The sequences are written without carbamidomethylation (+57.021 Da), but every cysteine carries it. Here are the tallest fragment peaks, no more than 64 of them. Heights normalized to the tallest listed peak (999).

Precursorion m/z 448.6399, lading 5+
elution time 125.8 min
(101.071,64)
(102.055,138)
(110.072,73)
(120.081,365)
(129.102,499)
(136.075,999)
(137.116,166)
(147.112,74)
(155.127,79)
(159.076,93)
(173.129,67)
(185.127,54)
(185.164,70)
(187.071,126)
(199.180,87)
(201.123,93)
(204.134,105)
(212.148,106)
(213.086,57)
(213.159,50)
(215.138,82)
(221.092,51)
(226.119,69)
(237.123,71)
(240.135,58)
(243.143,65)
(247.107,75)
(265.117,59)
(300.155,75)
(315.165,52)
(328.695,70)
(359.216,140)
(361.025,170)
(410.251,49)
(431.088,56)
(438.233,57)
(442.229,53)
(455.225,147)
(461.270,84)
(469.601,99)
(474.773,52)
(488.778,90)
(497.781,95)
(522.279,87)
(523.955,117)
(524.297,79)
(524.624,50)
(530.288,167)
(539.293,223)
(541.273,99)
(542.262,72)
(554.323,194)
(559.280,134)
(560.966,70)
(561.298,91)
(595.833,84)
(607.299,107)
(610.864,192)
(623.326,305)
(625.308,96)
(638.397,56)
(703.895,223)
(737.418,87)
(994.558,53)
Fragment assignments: 136.08 imm Y | 129.10 y1-H2O | 703.90 y12²⁺ | 554.32 y9²⁺ | 610.86 y10²⁺ | 455.23 b4 | 102.06 imm E | 523.96 y13³⁺ | 204.13 y2 | 469.60 y12³⁺ | 497.78 y8²⁺ | 488.78 y8-H2O²⁺ | 737.42 y6 | 461.27 y4 | 300.16 int. GEL | 147.11 y1 | 542.26 b5 | 226.12 b2-NH3 | 243.14 b2 | 101.07 imm Q | 994.56 y8 | 315.17 y3-H2O
Candidate peptides:
* KNPDSQYGELIEKYIKEGK	0.99
Mods: none; Precursor error: +4.4 ppm; Protein match: UMP-CMP kinase (CMPK1, P30085); Position in protein: 43-61; Observed mass: 2238.163 Da; Residues the ladder does not order: K1-N2, P3-D4, G8-E9, E12-K13, Y14-I15, K16-E17

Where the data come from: This sample is of Homo sapiens origin. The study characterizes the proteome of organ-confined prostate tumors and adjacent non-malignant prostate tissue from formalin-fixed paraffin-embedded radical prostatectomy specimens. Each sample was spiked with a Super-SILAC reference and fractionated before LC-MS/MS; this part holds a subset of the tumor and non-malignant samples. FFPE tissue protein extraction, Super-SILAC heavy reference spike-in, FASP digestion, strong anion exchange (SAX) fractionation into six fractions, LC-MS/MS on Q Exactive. Recorded for this sample: material: prostate tissue (FFPE radical prostatectomy); extract: whole cell protein extract, SAX fractionated; method: Super-SILAC spike-in reference, Q Exactive. The protein sample was treated with trypsin for digestion. MS/MS fragmentation: HCD.